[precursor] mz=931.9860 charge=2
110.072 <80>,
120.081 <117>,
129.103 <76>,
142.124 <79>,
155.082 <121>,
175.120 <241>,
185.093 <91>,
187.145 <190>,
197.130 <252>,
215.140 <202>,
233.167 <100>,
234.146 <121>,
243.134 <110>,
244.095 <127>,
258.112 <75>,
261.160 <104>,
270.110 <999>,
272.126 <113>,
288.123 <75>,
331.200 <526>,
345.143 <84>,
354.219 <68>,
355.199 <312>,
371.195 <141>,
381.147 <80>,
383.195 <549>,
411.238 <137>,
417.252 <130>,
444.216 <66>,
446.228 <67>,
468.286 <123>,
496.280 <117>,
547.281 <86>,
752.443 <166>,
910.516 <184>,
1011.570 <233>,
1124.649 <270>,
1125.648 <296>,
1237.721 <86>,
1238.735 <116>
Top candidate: ITADGVFLEQLETDPSK
Posterior probability: 0.90
Modifications: none
Chemical formula: C82H131N19O30
Theoretical neutral mass: 1861.9309 Da
Mass error: +14.2 ppm
Bond coverage: 5 of 16
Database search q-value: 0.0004
Order not fixed by the main ion series: I1-T2, A3-E12, S16-K17
Identified fragments: {"120.081": "imm. F", "129.103": "y1-H2O", "187.145": "a2", "197.130": "b2-H2O", "215.140": "b2", "234.146": "y2", "244.095": "int. ADG", "270.110": "int. TAD-H2O", "272.126": "int. DGV", "288.123": "int. TAD", "331.200": "y3", "345.143": "int. TADG", "371.195": "int. LEQ", "383.195": "b4-H2O", "417.252": "int. GVFL", "446.228": "y4", "547.281": "y5"}

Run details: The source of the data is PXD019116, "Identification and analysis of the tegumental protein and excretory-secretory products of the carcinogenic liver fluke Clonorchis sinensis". The study's record names Rattus norvegicus and Clonorchis sinensis. Proteome characterisation of adult Clonorchis sinensis liver flukes, a carcinogenic parasite, to find excretory-secretory products, tegument proteins and outer surface proteins. Three fractions were each analysed once: 6-h culture supernatant, sequentially extracted tegument, and surface-biotinylated proteins purified by streptavidin. Sample details: time: adult stage. Digest: trypsin. Data acquired on LTQ Orbitrap Elite.